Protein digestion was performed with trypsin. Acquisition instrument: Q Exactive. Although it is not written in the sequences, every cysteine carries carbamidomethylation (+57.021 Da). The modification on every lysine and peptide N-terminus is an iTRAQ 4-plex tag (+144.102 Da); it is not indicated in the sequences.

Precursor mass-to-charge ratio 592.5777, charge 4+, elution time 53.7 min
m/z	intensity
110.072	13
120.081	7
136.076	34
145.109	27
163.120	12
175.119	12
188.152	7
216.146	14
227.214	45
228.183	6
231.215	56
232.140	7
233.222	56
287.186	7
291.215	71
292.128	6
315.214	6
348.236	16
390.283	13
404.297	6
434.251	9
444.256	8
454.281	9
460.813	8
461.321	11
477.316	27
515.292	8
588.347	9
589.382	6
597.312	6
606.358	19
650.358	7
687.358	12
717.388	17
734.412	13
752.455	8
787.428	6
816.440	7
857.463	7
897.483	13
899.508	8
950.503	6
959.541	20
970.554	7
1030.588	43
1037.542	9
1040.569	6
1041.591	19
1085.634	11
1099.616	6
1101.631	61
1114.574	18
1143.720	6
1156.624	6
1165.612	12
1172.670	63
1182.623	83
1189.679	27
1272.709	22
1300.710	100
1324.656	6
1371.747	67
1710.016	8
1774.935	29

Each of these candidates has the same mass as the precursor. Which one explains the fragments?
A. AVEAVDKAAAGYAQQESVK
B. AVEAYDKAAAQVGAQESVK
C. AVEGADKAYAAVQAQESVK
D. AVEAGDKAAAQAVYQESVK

Best fit: D
b and y ions with a match: 9 for A, 9 for B, 10 for C and 13 for D.

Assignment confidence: 99%
Fragment ions: 136.076 [Imm-Y], 145.109 [cleaved tag], 188.152 [a1+], 216.146 [b1+], 291.215 [y1+], 292.128 [int(YQ)], 315.214 [b2+], 390.283 [y2+], 444.256 [b3+], 477.316 [y3+], 515.292 [b4+], 588.347 [y4-H2O+], 606.358 [y4+], 717.388 [y5-NH3+], 734.412 [y5+], 897.483 [y6+], 959.541 [b7+], 1272.709 [a11+], 1300.710 [b11+], 1371.747 [b12+]
Likely also present: AAFYQLGK (2+), giving 287.186 [b2+], 348.236 [y2+], 434.251 [b3+], 461.321 [y3+], 589.382 [y4+], 597.312 [b4+], 899.508 [y6+], 970.554 [y7+]